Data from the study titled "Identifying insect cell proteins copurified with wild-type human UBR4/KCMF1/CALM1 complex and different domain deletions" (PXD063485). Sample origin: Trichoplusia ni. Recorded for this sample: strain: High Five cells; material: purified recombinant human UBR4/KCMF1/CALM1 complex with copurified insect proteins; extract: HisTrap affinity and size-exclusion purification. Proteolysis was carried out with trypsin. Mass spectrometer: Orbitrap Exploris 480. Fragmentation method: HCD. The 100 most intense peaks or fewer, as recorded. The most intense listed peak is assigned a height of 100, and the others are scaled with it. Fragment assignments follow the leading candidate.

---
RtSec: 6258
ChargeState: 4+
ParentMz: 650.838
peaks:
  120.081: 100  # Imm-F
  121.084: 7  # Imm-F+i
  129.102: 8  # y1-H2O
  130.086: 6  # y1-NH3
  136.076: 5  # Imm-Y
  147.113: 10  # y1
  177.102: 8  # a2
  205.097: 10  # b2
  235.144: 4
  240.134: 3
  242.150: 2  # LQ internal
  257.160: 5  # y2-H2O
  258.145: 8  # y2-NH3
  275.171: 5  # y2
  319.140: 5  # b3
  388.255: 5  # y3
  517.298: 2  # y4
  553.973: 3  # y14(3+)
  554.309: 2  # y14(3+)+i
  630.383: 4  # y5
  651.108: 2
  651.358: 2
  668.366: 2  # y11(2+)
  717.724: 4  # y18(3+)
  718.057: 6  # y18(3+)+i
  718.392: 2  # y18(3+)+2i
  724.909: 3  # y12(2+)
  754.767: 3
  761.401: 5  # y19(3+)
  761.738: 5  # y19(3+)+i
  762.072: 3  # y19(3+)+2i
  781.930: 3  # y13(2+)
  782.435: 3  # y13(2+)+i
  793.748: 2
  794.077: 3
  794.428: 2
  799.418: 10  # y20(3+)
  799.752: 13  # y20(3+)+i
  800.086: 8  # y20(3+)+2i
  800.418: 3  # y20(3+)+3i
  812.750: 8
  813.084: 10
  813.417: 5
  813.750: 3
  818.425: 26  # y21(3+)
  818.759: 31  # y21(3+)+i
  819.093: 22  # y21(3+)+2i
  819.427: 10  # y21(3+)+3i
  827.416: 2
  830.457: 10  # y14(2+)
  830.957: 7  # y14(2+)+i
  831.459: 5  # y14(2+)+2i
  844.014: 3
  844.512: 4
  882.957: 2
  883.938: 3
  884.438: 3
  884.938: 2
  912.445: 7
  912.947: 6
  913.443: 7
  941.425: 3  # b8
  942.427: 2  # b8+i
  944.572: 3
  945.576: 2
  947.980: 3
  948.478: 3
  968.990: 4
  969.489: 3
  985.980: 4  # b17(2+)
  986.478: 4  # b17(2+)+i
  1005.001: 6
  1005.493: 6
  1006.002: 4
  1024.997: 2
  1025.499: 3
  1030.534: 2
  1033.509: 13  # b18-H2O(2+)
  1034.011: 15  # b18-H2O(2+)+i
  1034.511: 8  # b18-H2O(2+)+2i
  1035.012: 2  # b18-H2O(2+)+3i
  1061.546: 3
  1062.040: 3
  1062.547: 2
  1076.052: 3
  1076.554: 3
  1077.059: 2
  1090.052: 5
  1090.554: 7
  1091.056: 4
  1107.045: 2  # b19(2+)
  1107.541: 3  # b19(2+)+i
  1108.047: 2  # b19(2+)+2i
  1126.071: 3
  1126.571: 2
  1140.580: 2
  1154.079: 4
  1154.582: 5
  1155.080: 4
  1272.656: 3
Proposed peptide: FGNMYRATPNLSRLFSDLELQK
How sure: 0.99
Competing matches: none found
Chemical formula: C116H182N32O34S; Cleavages seen: 13 of 21; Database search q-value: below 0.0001; Protein: GATOR complex protein NPRL2-like (LOC113504071, A0A7E5WMI3); Position in protein: 310-331; Protein's organism: Trichoplusia ni